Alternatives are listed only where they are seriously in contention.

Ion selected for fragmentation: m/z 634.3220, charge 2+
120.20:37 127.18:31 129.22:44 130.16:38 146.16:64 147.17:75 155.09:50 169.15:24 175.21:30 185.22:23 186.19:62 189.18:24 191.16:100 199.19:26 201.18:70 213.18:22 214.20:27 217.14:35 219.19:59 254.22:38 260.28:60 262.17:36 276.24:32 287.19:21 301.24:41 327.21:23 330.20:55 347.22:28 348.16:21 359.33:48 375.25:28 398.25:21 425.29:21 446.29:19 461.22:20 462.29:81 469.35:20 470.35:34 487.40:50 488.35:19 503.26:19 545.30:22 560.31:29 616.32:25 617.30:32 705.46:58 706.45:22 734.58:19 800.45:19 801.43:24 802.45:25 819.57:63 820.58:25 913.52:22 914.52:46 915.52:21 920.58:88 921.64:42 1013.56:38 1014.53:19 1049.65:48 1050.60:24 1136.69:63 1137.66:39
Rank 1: MSETNAFQVLK (99%)
PTMs: none | Calculated mass: 1266.6278 Da | Precursor error: +1.3 ppm | Bond coverage: 9 of 10 | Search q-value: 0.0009 | Protein: DoxX (Tb04.1H19.1060, Q584D4) | Location: 112-122 | Precursor neutral mass: 1266.629 Da
Assigned peaks: 147.17 y1, 260.28 y2, 359.33 y3, 487.40 y4, 705.46 y6, 819.57 y7, 920.58 y8, 1049.65 y9, 1136.69 y10, 219.19 b2, 348.16 b3, 129.22 y1-H2O, 469.35 y4-H2O, 802.45 y7-NH3, 201.18 b2-H2O, 330.20 b3-H2O, 545.30 b5-H2O, 616.32 b6-H2O, 191.16 a2, 120.20 immonium F, 488.35 y4 13C, 706.45 y6 13C, 820.58 y7 13C, 921.64 y8 13C, 1050.60 y9 13C, 1137.66 y10 13C

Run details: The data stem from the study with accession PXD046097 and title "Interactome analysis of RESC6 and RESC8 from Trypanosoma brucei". Material from Trypanosoma brucei was analysed. The sample: strain: procyclic form 29-13; material: mitochondrial extract; extract: streptavidin pulldown of biotinylated proteins; genotype: RESC8-TurboID, RESC14 RNAi. Protein digestion was performed with trypsin. Instrument and fragmentation method: Orbitrap Fusion Lumos, HCD. Fragment m/z values are accurate only to about 0.5.